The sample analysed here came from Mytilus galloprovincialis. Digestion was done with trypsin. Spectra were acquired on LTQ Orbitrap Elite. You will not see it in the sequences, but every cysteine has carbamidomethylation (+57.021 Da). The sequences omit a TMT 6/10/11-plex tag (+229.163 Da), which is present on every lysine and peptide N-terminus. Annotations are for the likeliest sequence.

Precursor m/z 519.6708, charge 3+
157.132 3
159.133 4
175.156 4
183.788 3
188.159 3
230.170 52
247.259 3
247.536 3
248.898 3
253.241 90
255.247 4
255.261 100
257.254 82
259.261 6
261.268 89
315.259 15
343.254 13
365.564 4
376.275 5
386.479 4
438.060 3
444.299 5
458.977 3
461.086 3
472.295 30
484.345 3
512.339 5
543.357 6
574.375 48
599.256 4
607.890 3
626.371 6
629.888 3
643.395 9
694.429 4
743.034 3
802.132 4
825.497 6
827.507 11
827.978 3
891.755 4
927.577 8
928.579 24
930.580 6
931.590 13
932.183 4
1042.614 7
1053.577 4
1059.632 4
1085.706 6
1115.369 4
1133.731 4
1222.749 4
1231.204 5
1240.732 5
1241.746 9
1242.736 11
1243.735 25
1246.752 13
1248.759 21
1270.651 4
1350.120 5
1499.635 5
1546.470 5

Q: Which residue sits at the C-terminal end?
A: That is lysine (K).

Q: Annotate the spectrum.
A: intact tag 230.170, a1 315.259, b1 343.254, y1 376.275, a2 444.299, b2 472.295, y6++ 543.357, y3 574.375, b4 626.371, y6 1085.706

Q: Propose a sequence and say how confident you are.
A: IEPGKPTK
How sure: high, 95%
Alternatives: none found